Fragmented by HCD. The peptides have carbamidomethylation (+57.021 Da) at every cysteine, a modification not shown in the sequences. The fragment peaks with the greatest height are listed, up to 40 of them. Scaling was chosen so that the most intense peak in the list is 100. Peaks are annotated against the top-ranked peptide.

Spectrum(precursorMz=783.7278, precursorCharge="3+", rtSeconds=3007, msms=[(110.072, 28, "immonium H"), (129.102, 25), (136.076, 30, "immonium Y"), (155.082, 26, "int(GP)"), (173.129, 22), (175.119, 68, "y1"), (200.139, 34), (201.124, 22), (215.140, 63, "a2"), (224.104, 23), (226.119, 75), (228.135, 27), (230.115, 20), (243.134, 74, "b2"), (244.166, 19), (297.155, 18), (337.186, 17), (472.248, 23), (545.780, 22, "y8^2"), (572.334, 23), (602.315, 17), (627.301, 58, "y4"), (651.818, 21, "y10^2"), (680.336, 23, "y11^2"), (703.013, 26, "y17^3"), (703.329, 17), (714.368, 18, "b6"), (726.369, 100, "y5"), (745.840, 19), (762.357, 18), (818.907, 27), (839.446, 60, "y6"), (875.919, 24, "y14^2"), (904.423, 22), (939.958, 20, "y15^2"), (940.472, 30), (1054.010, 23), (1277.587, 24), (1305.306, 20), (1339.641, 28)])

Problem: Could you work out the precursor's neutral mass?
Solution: Computed: 2348.162 Da. Method: (m/z − 1.00728) × 3.

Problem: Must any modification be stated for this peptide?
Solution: Negative.

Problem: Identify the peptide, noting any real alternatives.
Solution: IELDKDLYGPDNHLVEWHR, 0.99